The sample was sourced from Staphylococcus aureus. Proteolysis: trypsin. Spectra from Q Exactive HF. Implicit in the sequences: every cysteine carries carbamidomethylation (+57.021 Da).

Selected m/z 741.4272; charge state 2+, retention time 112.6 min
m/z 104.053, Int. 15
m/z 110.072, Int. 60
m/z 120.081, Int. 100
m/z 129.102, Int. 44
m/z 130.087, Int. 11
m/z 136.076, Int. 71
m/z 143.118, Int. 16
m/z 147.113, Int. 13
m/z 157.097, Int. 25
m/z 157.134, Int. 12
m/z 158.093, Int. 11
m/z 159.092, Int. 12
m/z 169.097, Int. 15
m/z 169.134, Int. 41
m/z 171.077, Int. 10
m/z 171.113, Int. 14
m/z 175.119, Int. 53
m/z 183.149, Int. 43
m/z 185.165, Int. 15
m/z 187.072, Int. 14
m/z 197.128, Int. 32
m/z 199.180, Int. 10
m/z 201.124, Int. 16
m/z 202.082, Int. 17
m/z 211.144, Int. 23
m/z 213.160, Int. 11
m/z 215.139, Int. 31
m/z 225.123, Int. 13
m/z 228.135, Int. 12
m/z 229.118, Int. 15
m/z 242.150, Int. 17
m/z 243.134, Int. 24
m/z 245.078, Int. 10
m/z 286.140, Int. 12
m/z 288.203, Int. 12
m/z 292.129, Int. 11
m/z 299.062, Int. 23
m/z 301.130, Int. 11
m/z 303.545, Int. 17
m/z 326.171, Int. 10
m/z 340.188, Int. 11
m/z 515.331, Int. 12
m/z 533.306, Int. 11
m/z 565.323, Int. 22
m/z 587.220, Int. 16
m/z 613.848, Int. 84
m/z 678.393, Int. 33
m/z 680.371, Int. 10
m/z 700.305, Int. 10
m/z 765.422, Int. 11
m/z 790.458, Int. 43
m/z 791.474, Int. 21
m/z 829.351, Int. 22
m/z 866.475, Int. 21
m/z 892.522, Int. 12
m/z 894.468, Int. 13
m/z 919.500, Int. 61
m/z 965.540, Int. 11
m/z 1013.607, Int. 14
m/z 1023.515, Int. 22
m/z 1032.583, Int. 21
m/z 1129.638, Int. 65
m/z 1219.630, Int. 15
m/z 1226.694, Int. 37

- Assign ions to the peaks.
  175.119: y1 +R
288.203: y2 +L
790.458: y7
919.500: y8 +E
1032.583: y9 +I
1129.638: y10 +P
565.323: y10^2
1226.694: y11 +P
613.848: y11^2
157.097: b2 +GV
158.093: y1-NH3
129.102: a2
340.188: int(PIE)
120.081: immonium F

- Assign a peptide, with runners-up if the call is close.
  GVVPPIEGFLQGLR
Confidence: 99%

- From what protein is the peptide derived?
  Glutamate-1-semialdehyde 2,1-aminomutase 1 (hemL1, P0C1P8), residues 213 to 226 (not unique: other genes encoding it, 2).

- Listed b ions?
  b2.